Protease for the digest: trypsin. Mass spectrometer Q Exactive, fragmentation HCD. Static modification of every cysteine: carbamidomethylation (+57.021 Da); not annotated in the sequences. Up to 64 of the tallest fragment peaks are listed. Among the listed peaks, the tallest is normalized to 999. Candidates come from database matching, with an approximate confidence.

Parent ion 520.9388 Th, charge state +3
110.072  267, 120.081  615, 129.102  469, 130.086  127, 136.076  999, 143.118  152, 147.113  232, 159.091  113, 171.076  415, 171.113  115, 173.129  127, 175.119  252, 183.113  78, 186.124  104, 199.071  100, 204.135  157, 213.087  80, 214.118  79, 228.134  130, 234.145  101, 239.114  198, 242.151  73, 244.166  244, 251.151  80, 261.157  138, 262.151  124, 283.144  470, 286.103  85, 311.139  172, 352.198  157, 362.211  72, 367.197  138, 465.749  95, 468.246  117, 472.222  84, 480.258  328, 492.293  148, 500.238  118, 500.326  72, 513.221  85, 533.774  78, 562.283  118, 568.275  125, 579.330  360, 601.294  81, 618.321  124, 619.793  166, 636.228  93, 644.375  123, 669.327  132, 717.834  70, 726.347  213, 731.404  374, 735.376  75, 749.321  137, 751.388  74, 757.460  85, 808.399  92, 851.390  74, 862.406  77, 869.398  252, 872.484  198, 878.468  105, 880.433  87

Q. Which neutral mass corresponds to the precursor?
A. The expression (m/z − 1.00728) × 3 evaluates to 1559.795 Da.

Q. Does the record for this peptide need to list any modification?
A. None.

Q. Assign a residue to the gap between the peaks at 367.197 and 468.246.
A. Gap: 101.049 | Match: threonine (T) | Residue mass: 101.048

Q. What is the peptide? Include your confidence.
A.
  THIQVLGSEQTYGK	0.99

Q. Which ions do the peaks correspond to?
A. 110.072 = imm(H), 129.102 = y1-H2O, 130.086 = y1-NH3, 136.076 = imm(Y), 147.113 = y1, 186.124 = y2-H2O, 204.135 = y2, 239.114 = b2, 352.198 = b3, 367.197 = y3, 468.246 = y4, 480.258 = b4, 579.330 = b5, 851.390 = y8-H2O, 869.398 = y8

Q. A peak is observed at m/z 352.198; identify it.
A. That peak, m/z 352.198, is b3: the first 3 residues (THI), charge 1+.

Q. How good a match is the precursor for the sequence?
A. Referenced to the computed m/z of 520.9387, the error is +0.1 ppm.